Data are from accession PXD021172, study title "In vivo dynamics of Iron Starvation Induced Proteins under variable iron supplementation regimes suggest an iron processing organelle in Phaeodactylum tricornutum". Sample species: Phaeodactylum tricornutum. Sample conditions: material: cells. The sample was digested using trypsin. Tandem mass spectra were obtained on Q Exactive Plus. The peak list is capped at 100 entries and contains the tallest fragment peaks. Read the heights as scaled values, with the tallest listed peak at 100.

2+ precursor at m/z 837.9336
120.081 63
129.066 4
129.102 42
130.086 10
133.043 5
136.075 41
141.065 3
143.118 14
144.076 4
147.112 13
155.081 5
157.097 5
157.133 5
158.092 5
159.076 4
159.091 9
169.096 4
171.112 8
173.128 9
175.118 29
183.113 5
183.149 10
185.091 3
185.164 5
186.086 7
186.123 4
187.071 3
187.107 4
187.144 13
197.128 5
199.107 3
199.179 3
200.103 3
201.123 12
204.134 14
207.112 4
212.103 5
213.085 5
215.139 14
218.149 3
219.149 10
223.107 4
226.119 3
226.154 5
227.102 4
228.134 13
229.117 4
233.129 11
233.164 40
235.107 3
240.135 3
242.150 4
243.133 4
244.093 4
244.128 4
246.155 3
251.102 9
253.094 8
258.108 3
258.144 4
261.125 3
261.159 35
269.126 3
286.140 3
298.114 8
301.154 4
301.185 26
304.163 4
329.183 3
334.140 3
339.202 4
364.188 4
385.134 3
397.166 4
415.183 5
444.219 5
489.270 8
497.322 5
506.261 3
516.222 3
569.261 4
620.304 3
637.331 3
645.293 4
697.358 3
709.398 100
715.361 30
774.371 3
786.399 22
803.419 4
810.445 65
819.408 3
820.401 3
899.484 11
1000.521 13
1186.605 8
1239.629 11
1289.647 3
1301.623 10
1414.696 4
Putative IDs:
1. FLLDGETIAPESTPK[Carbamidomethyl], probability 35%
2. FLLDGETIAPE[Carbamidomethyl]STPK, probability 30%
Annotated peaks, taking the likeliest candidate:
- 120.08: imm(F)
- 186.12: y1-H2O
- 187.11: y1-NH3
- 204.13: y1
- 233.16: a2
- 261.16: b2
- 286.14: internal-LDG
- 301.19: y2
- 415.18: internal-LDGE
- 489.27: b4
- 697.36: y6-H2O
- 715.36: y6
- 786.40: y7
- 899.48: y8
- 1000.52: y9
- 1186.61: b11
- 1301.62: y12
- 1414.70: y13